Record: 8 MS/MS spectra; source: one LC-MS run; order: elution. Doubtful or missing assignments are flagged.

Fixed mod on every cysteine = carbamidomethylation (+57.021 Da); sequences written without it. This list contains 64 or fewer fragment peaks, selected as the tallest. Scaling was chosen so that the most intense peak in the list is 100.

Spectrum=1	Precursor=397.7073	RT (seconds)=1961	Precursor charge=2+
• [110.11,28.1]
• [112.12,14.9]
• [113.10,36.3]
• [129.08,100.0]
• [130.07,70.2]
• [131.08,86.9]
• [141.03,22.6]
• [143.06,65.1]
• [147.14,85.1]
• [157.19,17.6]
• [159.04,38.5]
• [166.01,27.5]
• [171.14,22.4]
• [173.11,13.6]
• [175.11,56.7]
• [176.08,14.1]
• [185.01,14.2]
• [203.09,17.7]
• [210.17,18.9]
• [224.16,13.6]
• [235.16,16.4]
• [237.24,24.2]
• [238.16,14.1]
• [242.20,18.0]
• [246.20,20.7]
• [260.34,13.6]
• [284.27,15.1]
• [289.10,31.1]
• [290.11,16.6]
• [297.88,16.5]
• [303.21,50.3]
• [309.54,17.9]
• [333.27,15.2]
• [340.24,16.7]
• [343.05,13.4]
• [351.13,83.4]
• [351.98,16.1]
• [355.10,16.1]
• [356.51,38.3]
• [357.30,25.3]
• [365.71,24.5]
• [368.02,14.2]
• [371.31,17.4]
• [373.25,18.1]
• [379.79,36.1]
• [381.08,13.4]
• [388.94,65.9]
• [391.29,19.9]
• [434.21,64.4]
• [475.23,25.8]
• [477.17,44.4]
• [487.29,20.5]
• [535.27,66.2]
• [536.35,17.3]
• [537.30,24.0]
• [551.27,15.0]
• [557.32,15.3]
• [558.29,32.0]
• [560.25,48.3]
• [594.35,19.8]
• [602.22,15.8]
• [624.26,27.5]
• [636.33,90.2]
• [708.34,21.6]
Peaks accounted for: 147.14 y(1); 246.20 y(2); 303.21 y(3); 434.21 y(4); 535.27 y(5); 636.33 y(6); 159.04 b(2); 129.08 y(1)-H2O; 141.03 b(2)-H2O; 242.20 b(3)-H2O; 131.08 a(2); 388.94 p-H2O(2+); 536.35 y(5) 13C
Assignment: GTTTMGVK - 95%

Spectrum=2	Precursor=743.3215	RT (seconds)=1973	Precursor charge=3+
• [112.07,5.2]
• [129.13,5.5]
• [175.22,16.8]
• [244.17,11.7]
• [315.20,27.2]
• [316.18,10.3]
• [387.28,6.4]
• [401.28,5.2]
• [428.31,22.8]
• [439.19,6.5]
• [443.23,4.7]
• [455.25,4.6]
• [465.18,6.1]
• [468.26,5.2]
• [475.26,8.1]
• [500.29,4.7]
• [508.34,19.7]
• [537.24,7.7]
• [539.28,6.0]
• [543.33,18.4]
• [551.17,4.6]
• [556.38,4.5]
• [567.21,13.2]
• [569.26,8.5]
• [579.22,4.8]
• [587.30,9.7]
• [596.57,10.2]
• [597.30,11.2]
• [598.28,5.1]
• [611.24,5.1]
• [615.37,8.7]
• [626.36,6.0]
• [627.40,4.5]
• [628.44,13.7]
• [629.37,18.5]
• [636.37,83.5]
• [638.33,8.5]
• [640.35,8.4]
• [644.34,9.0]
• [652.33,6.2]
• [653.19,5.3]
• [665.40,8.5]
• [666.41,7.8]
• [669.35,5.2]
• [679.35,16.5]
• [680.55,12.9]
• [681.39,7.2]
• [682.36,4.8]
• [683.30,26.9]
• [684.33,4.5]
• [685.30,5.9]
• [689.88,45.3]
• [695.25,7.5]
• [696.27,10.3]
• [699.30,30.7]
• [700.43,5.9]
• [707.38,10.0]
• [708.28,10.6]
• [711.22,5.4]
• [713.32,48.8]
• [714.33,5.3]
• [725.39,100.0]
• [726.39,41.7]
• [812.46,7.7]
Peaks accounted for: no ion series assigned
Assignment: unidentified

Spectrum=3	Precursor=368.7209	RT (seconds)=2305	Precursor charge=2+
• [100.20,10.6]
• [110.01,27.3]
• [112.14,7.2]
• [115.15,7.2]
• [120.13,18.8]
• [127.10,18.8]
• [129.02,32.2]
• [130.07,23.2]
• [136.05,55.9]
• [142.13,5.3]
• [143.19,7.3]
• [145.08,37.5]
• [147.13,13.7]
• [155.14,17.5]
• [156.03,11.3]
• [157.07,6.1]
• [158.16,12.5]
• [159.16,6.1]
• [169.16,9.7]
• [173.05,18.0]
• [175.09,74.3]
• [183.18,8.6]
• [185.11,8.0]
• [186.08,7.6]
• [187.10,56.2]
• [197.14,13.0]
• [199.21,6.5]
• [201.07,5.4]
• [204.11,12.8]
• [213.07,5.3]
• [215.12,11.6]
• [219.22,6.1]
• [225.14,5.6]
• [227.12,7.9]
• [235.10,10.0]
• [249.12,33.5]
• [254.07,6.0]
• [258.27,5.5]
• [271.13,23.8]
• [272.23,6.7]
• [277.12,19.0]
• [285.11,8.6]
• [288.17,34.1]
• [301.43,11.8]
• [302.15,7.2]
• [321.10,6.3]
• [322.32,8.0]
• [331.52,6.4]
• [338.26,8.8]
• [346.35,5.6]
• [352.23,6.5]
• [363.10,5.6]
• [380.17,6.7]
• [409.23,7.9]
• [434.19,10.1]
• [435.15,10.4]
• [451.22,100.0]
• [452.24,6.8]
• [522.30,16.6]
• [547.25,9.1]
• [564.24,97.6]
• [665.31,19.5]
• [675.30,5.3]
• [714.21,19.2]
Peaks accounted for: no ion series assigned
Assignment: no reliable match

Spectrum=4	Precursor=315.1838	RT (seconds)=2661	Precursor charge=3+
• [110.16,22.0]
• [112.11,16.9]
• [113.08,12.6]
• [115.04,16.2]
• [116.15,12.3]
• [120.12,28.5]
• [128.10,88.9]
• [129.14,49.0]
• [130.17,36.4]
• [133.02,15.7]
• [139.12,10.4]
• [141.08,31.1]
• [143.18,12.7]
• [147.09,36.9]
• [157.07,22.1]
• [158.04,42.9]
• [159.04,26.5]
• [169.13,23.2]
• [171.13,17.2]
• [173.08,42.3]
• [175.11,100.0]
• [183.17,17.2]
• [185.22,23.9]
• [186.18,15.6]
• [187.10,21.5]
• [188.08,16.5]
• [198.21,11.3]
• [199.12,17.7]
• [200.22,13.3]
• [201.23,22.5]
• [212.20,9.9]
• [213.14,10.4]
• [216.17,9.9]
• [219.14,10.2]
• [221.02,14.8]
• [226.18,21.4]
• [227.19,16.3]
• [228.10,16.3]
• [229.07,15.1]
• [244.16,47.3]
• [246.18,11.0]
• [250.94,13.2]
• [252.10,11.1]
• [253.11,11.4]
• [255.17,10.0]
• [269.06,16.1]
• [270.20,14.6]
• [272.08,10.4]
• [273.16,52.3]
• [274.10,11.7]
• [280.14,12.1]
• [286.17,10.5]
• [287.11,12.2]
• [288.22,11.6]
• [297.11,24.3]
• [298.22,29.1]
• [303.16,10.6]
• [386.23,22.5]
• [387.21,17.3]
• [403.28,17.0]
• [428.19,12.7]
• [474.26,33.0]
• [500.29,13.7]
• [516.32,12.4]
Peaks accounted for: no ion series assigned
Assignment: not identified

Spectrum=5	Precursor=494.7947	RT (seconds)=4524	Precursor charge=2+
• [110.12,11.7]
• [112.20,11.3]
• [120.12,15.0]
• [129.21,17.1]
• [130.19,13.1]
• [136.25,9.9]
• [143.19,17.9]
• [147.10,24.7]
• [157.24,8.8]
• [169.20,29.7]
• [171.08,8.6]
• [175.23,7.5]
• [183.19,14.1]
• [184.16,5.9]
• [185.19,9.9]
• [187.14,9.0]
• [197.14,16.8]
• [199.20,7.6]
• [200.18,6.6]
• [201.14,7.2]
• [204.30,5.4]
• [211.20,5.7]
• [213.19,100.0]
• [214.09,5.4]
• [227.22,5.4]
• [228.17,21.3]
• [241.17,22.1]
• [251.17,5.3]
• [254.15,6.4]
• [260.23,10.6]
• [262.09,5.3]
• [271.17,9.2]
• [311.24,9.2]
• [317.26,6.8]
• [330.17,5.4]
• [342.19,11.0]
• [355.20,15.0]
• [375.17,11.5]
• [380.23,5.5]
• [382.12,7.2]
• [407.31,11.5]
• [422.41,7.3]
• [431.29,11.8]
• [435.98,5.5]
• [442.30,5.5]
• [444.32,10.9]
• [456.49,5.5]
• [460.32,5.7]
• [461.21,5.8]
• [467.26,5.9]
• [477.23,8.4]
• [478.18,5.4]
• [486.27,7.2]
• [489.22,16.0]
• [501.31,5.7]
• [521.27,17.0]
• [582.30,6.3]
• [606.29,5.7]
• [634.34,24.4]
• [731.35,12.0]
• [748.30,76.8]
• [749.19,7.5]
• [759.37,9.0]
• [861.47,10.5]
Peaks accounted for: no ion series assigned
Assignment: no reliable match

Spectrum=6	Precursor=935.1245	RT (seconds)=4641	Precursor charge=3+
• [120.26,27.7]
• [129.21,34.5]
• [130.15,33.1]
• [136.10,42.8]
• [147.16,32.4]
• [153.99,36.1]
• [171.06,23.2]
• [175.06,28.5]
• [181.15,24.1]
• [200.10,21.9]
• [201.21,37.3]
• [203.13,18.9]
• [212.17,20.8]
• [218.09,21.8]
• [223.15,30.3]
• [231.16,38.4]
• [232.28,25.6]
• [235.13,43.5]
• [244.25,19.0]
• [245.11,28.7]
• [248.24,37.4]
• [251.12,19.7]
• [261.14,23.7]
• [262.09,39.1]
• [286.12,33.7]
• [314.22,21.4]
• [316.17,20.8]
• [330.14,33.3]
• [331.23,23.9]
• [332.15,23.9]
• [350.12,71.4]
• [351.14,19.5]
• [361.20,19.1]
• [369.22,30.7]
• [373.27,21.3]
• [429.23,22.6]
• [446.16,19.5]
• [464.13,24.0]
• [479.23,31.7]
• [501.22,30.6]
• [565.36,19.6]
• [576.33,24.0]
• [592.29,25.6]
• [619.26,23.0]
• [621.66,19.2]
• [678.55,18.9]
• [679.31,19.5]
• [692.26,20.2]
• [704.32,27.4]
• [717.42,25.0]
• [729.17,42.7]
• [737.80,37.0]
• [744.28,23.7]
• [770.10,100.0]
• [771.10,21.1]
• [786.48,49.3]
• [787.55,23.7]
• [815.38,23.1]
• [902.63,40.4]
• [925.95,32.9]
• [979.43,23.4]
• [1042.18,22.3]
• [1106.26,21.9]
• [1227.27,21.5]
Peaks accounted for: no ion series assigned
Assignment: unassigned

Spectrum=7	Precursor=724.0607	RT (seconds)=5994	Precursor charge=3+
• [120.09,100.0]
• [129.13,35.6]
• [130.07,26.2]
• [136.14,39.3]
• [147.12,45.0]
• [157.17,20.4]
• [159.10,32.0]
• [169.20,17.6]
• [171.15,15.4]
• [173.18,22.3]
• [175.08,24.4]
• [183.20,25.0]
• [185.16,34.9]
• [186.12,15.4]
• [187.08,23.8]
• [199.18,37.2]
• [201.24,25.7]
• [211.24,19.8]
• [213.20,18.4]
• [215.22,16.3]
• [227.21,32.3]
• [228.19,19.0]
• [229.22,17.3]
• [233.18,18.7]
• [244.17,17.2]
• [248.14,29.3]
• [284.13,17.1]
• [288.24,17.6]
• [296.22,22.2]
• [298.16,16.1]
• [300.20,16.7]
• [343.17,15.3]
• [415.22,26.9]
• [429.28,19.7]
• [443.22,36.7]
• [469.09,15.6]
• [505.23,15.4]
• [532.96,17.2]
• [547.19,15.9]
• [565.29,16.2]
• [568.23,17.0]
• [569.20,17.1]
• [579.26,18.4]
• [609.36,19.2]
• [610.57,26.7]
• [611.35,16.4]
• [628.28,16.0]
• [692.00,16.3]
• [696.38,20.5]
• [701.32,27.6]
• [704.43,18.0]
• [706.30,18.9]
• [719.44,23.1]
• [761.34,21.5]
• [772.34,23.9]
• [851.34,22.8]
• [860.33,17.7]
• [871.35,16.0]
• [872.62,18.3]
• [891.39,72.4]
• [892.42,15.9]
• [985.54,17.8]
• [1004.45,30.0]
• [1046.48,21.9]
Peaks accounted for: no ion series assigned
Assignment: unknown

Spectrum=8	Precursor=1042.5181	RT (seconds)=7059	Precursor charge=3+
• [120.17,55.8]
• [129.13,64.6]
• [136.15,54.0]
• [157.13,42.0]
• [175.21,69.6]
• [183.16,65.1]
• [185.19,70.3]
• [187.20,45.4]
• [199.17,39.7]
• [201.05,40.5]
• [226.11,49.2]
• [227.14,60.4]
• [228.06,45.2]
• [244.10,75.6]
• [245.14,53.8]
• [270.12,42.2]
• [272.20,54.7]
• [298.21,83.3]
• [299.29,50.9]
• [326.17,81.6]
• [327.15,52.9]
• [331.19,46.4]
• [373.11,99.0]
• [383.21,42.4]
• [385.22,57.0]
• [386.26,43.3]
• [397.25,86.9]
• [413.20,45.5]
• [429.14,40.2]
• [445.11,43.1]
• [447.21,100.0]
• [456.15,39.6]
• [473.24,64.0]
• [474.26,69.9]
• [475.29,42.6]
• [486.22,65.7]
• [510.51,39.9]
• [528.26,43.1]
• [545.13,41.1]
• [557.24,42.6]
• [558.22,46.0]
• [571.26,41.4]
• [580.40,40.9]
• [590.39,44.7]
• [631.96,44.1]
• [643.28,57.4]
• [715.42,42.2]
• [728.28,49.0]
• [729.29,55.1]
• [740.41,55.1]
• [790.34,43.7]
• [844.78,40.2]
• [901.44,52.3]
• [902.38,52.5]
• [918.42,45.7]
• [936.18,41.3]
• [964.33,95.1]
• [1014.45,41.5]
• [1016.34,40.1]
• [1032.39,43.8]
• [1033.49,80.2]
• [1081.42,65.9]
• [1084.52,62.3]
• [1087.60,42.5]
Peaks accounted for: no ion series assigned
Assignment: unidentified

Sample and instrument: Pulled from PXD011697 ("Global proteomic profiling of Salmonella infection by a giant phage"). Material from Salmonella phage SPN3US was analysed. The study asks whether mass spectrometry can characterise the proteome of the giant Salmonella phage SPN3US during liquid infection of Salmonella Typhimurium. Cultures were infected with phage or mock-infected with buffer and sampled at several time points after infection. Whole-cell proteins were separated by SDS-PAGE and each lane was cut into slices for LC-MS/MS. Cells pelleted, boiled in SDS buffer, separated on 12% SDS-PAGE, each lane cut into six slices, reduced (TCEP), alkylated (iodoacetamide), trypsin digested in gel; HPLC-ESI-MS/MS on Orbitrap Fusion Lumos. Proteolysis was carried out with trypsin. The data come from Orbitrap Fusion Lumos. Fragments were measured at unit resolution, so match them within 0.5 m/z.